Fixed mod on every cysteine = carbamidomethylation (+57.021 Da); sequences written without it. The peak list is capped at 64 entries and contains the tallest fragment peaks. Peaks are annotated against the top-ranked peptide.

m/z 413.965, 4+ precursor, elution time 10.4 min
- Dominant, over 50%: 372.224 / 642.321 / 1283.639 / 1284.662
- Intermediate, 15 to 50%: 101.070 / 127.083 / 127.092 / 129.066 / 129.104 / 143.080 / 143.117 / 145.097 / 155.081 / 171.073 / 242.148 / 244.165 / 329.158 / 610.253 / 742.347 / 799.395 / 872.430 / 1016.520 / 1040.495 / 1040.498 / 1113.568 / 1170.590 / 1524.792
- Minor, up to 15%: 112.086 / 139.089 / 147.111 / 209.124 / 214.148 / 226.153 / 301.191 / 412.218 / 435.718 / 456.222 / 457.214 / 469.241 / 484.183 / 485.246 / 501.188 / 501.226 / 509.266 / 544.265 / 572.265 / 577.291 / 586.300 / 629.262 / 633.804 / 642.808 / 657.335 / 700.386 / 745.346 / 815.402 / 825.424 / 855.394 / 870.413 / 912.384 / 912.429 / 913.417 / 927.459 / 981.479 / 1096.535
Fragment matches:
ion	m/z
y(1) +K	147.111
y(2) +P	244.165
y(3) +Q	372.224
y(9)	1113.568
y(10) +G	1170.590
y(11) +L	1283.639
y(11)²⁺	642.321
y(14) +ALG	1524.792
y(2)-H2O	226.153
y(9)-NH3	1096.535
a(1)	101.070
internal ALG	242.148
Candidates:
1. QALGLGHCPVFTQPK (0.85)
2. another sequence or form (0.15)
Mods: only the fixed ones
Calculated mass: 1651.8504 Da
Explained intensity: 39%
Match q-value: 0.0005
Protein: Slit homolog 2 protein (Slit2, Q5DTL5)
Location: 40-54
Organism: Mus musculus
Neutral mass: 1651.831 Da

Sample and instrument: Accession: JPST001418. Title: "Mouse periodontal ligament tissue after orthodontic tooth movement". Derived from Mus musculus. The sample: strain: C57BL/6J; material: periodontal ligament, mesial side (compression); treatment: none (contralateral control molar); time: 14 days. The enzyme used for digestion was trypsin. The instrument used was TripleTOF 5600.